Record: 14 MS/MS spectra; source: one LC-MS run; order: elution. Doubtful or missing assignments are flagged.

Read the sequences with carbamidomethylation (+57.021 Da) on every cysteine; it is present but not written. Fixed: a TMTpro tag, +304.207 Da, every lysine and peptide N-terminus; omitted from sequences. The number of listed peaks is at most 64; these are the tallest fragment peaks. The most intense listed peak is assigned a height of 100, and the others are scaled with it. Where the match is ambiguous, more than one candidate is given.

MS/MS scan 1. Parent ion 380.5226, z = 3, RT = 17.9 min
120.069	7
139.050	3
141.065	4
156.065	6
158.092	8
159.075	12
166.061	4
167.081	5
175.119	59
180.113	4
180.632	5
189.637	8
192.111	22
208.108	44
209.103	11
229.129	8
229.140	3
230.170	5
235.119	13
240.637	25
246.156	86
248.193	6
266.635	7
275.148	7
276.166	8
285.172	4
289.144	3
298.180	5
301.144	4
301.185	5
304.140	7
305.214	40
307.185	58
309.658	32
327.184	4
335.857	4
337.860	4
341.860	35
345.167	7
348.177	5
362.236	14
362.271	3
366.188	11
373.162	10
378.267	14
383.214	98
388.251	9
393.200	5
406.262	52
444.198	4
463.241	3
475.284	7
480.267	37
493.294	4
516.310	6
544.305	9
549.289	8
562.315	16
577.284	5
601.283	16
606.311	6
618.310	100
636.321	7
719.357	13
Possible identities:
* TSS[Phospho]PHAR (prob. 99%)
Modifications: phosphorylation on S3; Intensity explained: 51%; Precursor neutral mass: 1138.546 Da; Residues whose order the peaks leave open: none
Annotated peaks:
| m/z | ion |
|---|---|
| 158.092 | y1-NH3 |
| 175.119 | y1 |
| 192.111 | y3++ |
| 209.103 | int. HA |
| 229.129 | y2-NH3 |
| 235.119 | int. PH |
| 240.637 | y4++ |
| 246.156 | y2 |
| 275.148 | y5-H3PO4++ |
| 305.214 | cleaved tag |
| 366.188 | y3-NH3 |
| 378.267 | a1 |
| 383.214 | y3 |
| 406.262 | b1 |
| 463.241 | y4-NH3 |
| 475.284 | b2-H2O |
| 480.267 | y4 |
| 493.294 | b2 |
| 549.289 | y5-H3PO4 |
| 562.315 | b3-H3PO4 |
| 636.321 | y6-H3PO4 |

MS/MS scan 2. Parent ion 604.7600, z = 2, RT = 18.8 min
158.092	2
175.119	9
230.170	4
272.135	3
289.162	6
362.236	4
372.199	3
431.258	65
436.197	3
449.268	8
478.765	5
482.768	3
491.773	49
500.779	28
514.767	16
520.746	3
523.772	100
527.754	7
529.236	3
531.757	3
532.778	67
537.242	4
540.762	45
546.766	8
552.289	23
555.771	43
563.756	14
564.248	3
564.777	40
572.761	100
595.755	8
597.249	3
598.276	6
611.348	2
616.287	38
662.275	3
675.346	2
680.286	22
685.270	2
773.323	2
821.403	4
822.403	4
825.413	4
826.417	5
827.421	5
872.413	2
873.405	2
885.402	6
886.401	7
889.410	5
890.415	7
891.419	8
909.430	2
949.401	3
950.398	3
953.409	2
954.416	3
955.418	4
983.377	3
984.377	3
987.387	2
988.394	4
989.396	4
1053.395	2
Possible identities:
* GS[Phospho]PM[Oxidation]M[Oxidation]NR (prob. 99%)
Modifications: phosphorylation on S2, oxidation on M4 and oxidation on M5; Intensity explained: 37%; Precursor neutral mass: 1207.505 Da; Residues whose order the peaks leave open: P3-M4
Annotated peaks:
| m/z | ion |
|---|---|
| 158.092 | y1-NH3 |
| 175.119 | y1 |
| 272.135 | y2-NH3 |
| 289.162 | y2 |
| 362.236 | b1 |
| 372.199 | y3-CH4SO |
| 431.258 | b2-H3PO4 |
| 436.197 | y3 |
| 529.236 | b2 |
| 555.771 | parent-H3PO4++ |
| 572.761 | parent-CH4SO++ |
| 595.755 | parent-H2O++ |
| 616.287 | y5-CH4SO |
| 675.346 | b4-H3PO4 |
| 680.286 | y5 |
| 773.323 | b4 |

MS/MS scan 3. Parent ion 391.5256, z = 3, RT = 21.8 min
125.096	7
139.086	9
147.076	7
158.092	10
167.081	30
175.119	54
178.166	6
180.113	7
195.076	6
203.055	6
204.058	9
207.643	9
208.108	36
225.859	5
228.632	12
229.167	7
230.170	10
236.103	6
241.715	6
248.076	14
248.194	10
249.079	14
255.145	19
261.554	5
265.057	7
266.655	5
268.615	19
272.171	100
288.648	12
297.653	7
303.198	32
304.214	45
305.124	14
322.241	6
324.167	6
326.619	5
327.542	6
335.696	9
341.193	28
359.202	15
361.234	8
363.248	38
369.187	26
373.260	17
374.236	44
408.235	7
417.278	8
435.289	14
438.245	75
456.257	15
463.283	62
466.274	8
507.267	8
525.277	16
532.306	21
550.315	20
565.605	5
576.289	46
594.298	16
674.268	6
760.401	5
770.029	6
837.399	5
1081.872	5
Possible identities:
* SASS[Phospho]PSPR (prob. 90%)
* SASSPS[Phospho]PR (prob. 5%)
Modifications: phosphorylation on S4; Intensity explained: 42%; Precursor neutral mass: 1171.555 Da; Residues whose order the peaks leave open: S1-A2
Annotated peaks for the first candidate:
| m/z | ion |
|---|---|
| 158.092 | y1-NH3 |
| 175.119 | y1 |
| 228.632 | y4++ |
| 255.145 | y2-NH3 |
| 265.057 | int. S[Phospho]P |
| 272.171 | y2 |
| 341.193 | y3-H2O |
| 359.202 | y3 |
| 435.289 | a2 |
| 438.245 | y4-H2O |
| 456.257 | y4 |
| 463.283 | b2 |
| 525.277 | y5-H3PO4 |
| 532.306 | b3-H2O |
| 550.315 | b3 |

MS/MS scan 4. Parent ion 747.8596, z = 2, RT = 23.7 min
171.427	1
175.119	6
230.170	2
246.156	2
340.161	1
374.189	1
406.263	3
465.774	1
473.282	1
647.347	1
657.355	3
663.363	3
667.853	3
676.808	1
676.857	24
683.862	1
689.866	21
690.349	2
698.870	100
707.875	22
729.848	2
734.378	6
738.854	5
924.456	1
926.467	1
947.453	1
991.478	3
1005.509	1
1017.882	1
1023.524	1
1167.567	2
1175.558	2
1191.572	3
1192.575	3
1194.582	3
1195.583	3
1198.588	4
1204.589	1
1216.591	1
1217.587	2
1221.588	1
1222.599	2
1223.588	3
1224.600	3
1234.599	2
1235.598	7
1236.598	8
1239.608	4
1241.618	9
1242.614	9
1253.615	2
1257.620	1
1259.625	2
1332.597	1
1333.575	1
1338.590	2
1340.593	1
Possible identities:
* TSTS[Phospho]SSSVQAR (prob. 40%)
* TS[Phospho]TSSSSVQAR (prob. 35%)
* TST[Phospho]SSSSVQAR (prob. 20%)
Precursor neutral mass: 1493.705 Da
Annotated peaks for the first candidate:
| m/z | ion |
|---|---|
| 175.119 | y1 |
| 246.156 | y2 |
| 406.263 | b1 |
| 473.282 | y4 |
| 647.347 | y6 |
| 663.363 | b4-H3PO4 |
| 698.870 | parent-H3PO4++ |
| 734.378 | y7 |
| 738.854 | parent-H2O++ |
| 924.456 | b7-H3PO4 |
| 991.478 | y10-H3PO4 |
| 1023.524 | b8-H3PO4 |

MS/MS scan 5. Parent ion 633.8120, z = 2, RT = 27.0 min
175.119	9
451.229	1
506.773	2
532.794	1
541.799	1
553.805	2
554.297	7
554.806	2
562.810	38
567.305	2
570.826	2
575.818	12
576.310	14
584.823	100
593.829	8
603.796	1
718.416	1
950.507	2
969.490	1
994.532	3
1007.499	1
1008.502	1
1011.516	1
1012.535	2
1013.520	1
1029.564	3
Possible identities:
* RS[Phospho]TSFER (prob. 40%)
* RSTS[Phospho]FER (prob. 35%)
* RST[Phospho]SFER (prob. 15%)
Precursor neutral mass: 1265.609 Da
Annotated peaks for the first candidate:
| m/z | ion |
|---|---|
| 175.119 | y1 |
| 451.229 | y3 |
| 584.823 | parent-H3PO4++ |
| 718.416 | b4-H3PO4 |
| 994.532 | b6-H3PO4 |

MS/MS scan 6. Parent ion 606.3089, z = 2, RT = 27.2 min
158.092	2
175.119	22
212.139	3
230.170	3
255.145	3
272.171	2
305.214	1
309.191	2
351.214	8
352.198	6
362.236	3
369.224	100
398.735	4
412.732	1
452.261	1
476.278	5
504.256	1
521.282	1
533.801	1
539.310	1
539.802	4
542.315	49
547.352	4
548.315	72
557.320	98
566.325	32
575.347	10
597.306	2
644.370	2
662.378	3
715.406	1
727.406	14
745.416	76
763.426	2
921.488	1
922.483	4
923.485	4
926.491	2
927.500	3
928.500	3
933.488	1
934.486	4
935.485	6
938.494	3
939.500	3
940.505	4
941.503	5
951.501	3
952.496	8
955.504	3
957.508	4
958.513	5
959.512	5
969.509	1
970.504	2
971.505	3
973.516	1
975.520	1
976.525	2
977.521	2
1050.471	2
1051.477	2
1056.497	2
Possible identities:
* GNVST[Phospho]PPR (prob. 98%)
Modifications: phosphorylation on T5; Intensity explained: 55%; Precursor neutral mass: 1210.603 Da; Residues whose order the peaks leave open: none
Annotated peaks:
| m/z | ion |
|---|---|
| 158.092 | y1-NH3 |
| 175.119 | y1 |
| 255.145 | y2-NH3 |
| 272.171 | y2 |
| 305.214 | cleaved tag |
| 351.214 | y3-H2O |
| 352.198 | y3-NH3 |
| 362.236 | b1 |
| 369.224 | y3 |
| 452.261 | y4-H3PO4 |
| 476.278 | b2 |
| 547.352 | a3 |
| 557.320 | parent-H3PO4++ |
| 575.347 | b3 |
| 597.306 | parent-H2O++ |
| 644.370 | b4-H2O |
| 662.378 | b4 |
| 745.416 | b5-H3PO4 |

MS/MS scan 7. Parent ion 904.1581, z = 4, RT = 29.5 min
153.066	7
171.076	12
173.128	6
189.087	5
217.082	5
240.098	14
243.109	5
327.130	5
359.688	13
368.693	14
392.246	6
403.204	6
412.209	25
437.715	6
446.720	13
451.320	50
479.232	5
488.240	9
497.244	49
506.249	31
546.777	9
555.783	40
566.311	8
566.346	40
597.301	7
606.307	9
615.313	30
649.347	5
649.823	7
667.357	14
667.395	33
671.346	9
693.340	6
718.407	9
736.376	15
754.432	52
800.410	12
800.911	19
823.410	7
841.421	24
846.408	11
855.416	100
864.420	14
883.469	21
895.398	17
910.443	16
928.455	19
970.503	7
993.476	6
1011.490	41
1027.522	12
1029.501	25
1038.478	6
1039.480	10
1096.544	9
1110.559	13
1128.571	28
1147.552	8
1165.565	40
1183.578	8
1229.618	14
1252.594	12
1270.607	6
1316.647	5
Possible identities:
* SSSTSSSTVTSSAGSEQQNQSSS[Phospho]GSESTDK (prob. 70%)
* SSSTSSSTVTSSAGSEQQNQSS[Phospho]SGSESTDK (prob. 15%)
* SSSTSSSTVTSS[Phospho]AGSEQQNQSSSGSESTDK (prob. 5%)
Precursor neutral mass: 3612.603 Da
Annotated peaks for the first candidate:
| m/z | ion |
|---|---|
| 171.076 | int. ST-H2O |
| 189.087 | int. ST |
| 217.082 | int. SE |
| 243.109 | int. QN |
| 392.246 | b1 |
| 451.320 | y1 |
| 566.311 | b3 |
| 566.346 | y2 |
| 649.347 | b4-H2O |
| 667.357 | b4 |
| 667.395 | y3 |
| 736.376 | b5-H2O |
| 754.432 | y4 |
| 823.410 | b6-H2O |
| 841.421 | b6 |
| 883.469 | y5 |
| 910.443 | b7-H2O |
| 928.455 | b7 |
| 970.503 | y6 |
| 1011.490 | b8-H2O |
| 1027.522 | y7 |
| 1029.501 | b8 |
| 1096.544 | y8-H3PO4 |
| 1110.559 | b9-H2O |
| 1128.571 | b9 |
| 1183.578 | y9-H3PO4 |
| 1229.618 | b10 |
| 1270.607 | y10-H3PO4 |
| 1316.647 | b11 |

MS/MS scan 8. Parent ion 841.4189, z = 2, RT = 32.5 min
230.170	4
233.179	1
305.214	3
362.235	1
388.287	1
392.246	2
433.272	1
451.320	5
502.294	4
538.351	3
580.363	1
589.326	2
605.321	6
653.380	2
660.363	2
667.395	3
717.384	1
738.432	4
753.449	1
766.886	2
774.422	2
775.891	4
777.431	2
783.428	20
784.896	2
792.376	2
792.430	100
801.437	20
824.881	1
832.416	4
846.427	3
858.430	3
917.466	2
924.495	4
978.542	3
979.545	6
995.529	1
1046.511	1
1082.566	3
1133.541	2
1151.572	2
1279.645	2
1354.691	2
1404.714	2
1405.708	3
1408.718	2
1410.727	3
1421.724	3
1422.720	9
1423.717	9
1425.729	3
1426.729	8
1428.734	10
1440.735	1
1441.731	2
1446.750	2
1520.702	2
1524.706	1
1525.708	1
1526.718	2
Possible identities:
* GAS[Phospho]SAGEASEK (prob. 95%)
Modifications: phosphorylation on S3; Intensity explained: 48%; Precursor neutral mass: 1680.823 Da; Residues whose order the peaks leave open: G6-E7
Annotated peaks:
| m/z | ion |
|---|---|
| 305.214 | cleaved tag |
| 362.235 | b1 |
| 433.272 | b2 |
| 451.320 | y1 |
| 502.294 | b3-H3PO4 |
| 580.363 | y2 |
| 589.326 | b4-H3PO4 |
| 660.363 | b5-H3PO4 |
| 667.395 | y3 |
| 717.384 | b6-H3PO4 |
| 738.432 | y4 |
| 792.430 | parent-H3PO4++ |
| 832.416 | parent-H2O++ |
| 846.427 | b7-H3PO4 |
| 917.466 | b8-H3PO4 |
| 924.495 | y6 |
| 995.529 | y7 |
| 1082.566 | y8 |
| 1133.541 | b10-H3PO4 |

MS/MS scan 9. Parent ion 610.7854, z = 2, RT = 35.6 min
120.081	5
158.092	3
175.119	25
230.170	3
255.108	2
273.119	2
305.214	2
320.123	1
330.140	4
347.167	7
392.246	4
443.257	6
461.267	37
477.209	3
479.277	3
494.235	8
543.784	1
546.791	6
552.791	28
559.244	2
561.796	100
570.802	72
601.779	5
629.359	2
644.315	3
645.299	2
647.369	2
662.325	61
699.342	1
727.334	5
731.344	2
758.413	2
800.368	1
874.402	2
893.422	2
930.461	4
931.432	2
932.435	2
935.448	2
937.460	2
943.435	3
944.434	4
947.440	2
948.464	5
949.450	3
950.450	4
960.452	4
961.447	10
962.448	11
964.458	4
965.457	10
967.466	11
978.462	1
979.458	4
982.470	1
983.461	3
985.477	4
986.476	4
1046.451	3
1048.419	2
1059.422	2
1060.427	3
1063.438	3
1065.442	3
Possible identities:
* SS[Phospho]PAFGDR (prob. 99%)
Modifications: phosphorylation on S2; Intensity explained: 55%; Precursor neutral mass: 1219.556 Da; Residues whose order the peaks leave open: P3-A4
Annotated peaks:
| m/z | ion |
|---|---|
| 120.081 | immonium F |
| 158.092 | y1-NH3 |
| 175.119 | y1 |
| 273.119 | y2-NH3 |
| 305.214 | cleaved tag |
| 320.123 | int. FGD |
| 330.140 | y3-NH3 |
| 347.167 | y3 |
| 392.246 | b1 |
| 461.267 | b2-H3PO4 |
| 477.209 | y4-NH3 |
| 494.235 | y4 |
| 559.244 | b2 |
| 561.796 | parent-H3PO4++ |
| 601.779 | parent-H2O++ |
| 629.359 | b4-H3PO4 |
| 644.315 | y6-H2O |
| 645.299 | y6-NH3 |
| 662.325 | y6 |
| 699.342 | a4 |
| 727.334 | b4 |
| 731.344 | y7-H3PO4 |
| 874.402 | b5 |
| 931.432 | b6 |
| 1046.451 | b7 |

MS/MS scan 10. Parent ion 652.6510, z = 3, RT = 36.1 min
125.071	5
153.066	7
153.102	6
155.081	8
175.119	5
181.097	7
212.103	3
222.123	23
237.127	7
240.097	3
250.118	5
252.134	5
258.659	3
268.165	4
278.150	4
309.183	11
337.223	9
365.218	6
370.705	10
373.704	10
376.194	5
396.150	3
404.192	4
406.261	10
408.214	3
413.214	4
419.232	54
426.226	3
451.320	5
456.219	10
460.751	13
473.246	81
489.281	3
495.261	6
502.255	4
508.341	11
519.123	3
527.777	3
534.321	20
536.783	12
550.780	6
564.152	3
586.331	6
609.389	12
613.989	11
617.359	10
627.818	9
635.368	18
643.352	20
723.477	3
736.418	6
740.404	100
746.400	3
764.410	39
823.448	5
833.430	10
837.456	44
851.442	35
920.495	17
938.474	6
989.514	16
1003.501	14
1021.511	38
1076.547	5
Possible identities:
* TQTESST[Phospho]PPGIPGGSR (prob. 99%)
Modifications: phosphorylation on T7; Intensity explained: 72%; Precursor neutral mass: 1954.931 Da; Residues whose order the peaks leave open: G13-S15
Annotated peaks:
| m/z | ion |
|---|---|
| 155.081 | int. PG |
| 175.119 | y1 |
| 212.103 | int. PGG |
| 237.127 | y5++ |
| 252.134 | int. PPG |
| 268.165 | int. PGI |
| 365.218 | int. PPGI |
| 370.705 | y8++ |
| 376.194 | y4 |
| 406.261 | b1 |
| 419.232 | y9++ |
| 456.219 | y5-NH3 |
| 460.751 | y10-H3PO4++ |
| 473.246 | y5 |
| 534.321 | b2 |
| 586.331 | y6 |
| 617.359 | b3-H2O |
| 635.368 | b3 |
| 643.352 | y7 |
| 736.418 | a4 |
| 740.404 | y8 |
| 746.400 | b4-H2O |
| 764.410 | b4 |
| 823.448 | a5 |
| 833.430 | b5-H2O |
| 837.456 | y9 |
| 851.442 | b5 |
| 920.495 | y10-H3PO4 |
| 938.474 | b6 |
| 1021.511 | b7-H3PO4 |

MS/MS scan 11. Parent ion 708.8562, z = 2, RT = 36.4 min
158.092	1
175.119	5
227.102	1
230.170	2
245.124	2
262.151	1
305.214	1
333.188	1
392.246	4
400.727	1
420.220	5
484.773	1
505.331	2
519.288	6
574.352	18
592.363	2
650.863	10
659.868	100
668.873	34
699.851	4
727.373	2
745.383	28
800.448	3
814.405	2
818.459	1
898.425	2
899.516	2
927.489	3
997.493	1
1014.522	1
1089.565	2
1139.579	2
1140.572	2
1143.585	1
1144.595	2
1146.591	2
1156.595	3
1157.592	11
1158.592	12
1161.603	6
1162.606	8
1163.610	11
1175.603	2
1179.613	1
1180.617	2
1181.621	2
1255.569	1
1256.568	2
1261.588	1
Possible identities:
* SIS[Phospho]PEVSASR (prob. 99%)
Modifications: phosphorylation on S3; Intensity explained: 61%; Precursor neutral mass: 1415.698 Da; Residues whose order the peaks leave open: P4-E5
Annotated peaks:
| m/z | ion |
|---|---|
| 158.092 | y1-NH3 |
| 175.119 | y1 |
| 227.102 | int. PE |
| 245.124 | y2-NH3 |
| 262.151 | y2 |
| 305.214 | cleaved tag |
| 333.188 | y3 |
| 392.246 | b1 |
| 420.220 | y4 |
| 505.331 | b2 |
| 519.288 | y5 |
| 574.352 | b3-H3PO4 |
| 659.868 | parent-H3PO4++ |
| 699.851 | parent-H2O++ |
| 727.373 | y7-H2O |
| 745.383 | y7 |
| 800.448 | b5-H3PO4 |
| 814.405 | y8-H3PO4 |
| 898.425 | b5 |
| 899.516 | b6-H3PO4 |
| 927.489 | y9-H3PO4 |
| 997.493 | b6 |

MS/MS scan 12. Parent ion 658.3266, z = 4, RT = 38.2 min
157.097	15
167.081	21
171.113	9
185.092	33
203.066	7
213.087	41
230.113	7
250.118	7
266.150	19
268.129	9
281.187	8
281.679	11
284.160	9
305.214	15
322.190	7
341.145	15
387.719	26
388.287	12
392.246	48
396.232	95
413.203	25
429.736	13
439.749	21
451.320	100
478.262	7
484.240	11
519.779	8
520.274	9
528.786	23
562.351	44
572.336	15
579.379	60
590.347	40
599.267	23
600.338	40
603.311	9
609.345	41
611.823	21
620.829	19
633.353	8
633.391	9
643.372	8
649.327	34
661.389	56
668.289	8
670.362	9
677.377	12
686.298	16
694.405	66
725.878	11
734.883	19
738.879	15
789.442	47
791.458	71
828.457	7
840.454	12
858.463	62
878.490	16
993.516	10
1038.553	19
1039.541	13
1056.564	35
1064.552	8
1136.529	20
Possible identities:
* SPTAQS[Phospho]PTPSVEADSPDQK (prob. 99%)
Modifications: phosphorylation on S6; Intensity explained: 74%; Precursor neutral mass: 2629.277 Da; Residues whose order the peaks leave open: P2-T3, S6-T8, P9-E12
Annotated peaks:
| m/z | ion |
|---|---|
| 157.097 | int. PS-CO |
| 167.081 | int. PS-H2O |
| 185.092 | int. PS |
| 203.066 | int. DS |
| 213.087 | int. PD |
| 266.150 | int. PSV-H2O |
| 281.679 | y2-NH3++ |
| 284.160 | int. PSV |
| 305.214 | cleaved tag |
| 341.145 | int. PDQ |
| 387.719 | y4-NH3++ |
| 392.246 | b1 |
| 396.232 | y4++ |
| 413.203 | int. PSVE |
| 439.749 | y5++ |
| 451.320 | y1 |
| 484.240 | int. PSVEA |
| 562.351 | a3 |
| 572.336 | b3-H2O |
| 579.379 | y2 |
| 590.347 | b3 |
| 599.267 | int. PSVEAD |
| 633.391 | a4 |
| 643.372 | b4-H2O |
| 661.389 | b4 |
| 677.377 | y3-NH3 |
| 694.405 | y3 |
| 738.879 | y11++ |
| 789.442 | b5 |
| 791.458 | y4 |
| 858.463 | b6-H3PO4 |
| 878.490 | y5 |
| 993.516 | y6 |
| 1056.564 | b8-H3PO4 |
| 1064.552 | y7 |
| 1136.529 | b8-H2O |

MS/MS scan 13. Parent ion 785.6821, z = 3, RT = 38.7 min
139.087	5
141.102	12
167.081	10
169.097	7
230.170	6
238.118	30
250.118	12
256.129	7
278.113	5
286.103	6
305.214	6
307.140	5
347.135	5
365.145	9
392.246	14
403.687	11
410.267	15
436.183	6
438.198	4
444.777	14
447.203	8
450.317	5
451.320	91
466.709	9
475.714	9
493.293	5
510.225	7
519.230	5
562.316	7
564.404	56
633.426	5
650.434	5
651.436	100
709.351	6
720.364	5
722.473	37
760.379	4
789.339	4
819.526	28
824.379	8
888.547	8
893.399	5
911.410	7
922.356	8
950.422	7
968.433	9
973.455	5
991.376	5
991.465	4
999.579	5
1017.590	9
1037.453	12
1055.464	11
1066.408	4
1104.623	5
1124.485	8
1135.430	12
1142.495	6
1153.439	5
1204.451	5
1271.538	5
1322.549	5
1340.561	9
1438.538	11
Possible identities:
* STS[Phospho]M[Oxidation]DSGSSES[Phospho]PASLK (prob. 95%)
Modifications: phosphorylation on S3, oxidation on M4 and phosphorylation on S11; Intensity explained: 73%; Precursor neutral mass: 2354.024 Da; Residues whose order the peaks leave open: S3-D5, S6-G7, S9-S11
Annotated peaks:
| m/z | ion |
|---|---|
| 141.102 | int. PA-CO |
| 169.097 | int. PA |
| 238.118 | int. PAS-H2O |
| 256.129 | int. PAS |
| 305.214 | cleaved tag |
| 392.246 | b1 |
| 410.267 | y5++ |
| 444.777 | y6-H3PO4++ |
| 451.320 | y1 |
| 493.293 | b2 |
| 562.316 | b3-H3PO4 |
| 564.404 | y2 |
| 633.426 | y3-H2O |
| 651.436 | y3 |
| 709.351 | b4-H3PO4 |
| 722.473 | y4 |
| 819.526 | y5 |
| 824.379 | b5-H3PO4 |
| 888.547 | y6-H3PO4 |
| 911.410 | b6-H3PO4 |
| 922.356 | b5 |
| 968.433 | b7-H3PO4 |
| 991.376 | b6-H2O |
| 1017.590 | y7-H3PO4 |
| 1055.464 | b8-H3PO4 |
| 1066.408 | b7 |
| 1104.623 | y8-H3PO4 |
| 1135.430 | b8-H2O |
| 1142.495 | b9-H3PO4 |
| 1153.439 | b8 |
| 1271.538 | b10-H3PO4 |
| 1438.538 | b11-H3PO4 |

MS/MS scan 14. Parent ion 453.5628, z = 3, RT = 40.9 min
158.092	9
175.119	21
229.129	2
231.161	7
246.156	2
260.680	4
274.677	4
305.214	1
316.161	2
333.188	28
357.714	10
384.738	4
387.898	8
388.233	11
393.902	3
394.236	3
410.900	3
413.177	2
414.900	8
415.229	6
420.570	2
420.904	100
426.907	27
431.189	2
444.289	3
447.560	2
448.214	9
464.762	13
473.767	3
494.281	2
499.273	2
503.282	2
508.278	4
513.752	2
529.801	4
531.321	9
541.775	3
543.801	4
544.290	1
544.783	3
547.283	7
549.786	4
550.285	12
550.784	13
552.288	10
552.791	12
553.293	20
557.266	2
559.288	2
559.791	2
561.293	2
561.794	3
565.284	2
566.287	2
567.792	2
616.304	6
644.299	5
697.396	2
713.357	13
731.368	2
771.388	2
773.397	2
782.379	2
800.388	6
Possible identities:
* RSPS[Phospho]VDSAR (prob. 95%)
* RS[Phospho]PSVDSAR (prob. 5%)
Modifications: phosphorylation on S4; Intensity explained: 56%; Precursor neutral mass: 1357.667 Da; Residues whose order the peaks leave open: P3-S4
Annotated peaks for the first candidate:
| m/z | ion |
|---|---|
| 158.092 | y1-NH3 |
| 175.119 | y1 |
| 229.129 | y2-NH3 |
| 231.161 | b1++ |
| 246.156 | y2 |
| 274.677 | b2++ |
| 305.214 | cleaved tag |
| 316.161 | y3-NH3 |
| 333.188 | y3 |
| 357.714 | b4-H3PO4++ |
| 420.904 | parent-H3PO4+++ |
| 431.189 | y4-NH3 |
| 447.560 | parent-H2O+++ |
| 448.214 | y4 |
| 464.762 | b6-H3PO4++ |
| 508.278 | b7-H3PO4++ |
| 513.752 | b6++ |
| 531.321 | b2-NH3 |
| 543.801 | b8-H3PO4++ |
| 547.283 | y5 |
| 557.266 | b7++ |
| 616.304 | y6-H3PO4 |
| 713.357 | y7-H3PO4 |
| 800.388 | y8-H3PO4 |

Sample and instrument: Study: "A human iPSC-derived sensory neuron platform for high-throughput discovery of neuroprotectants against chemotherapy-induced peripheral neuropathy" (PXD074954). The analysed material came from Homo sapiens. Recorded for this sample: run type: fraction series; extract: Fe-NTA phosphopeptide enrichment; fraction: 9. Peptides were generated by digestion with trypsin. Mass spectrometer Orbitrap Ascend, fragmentation HCD.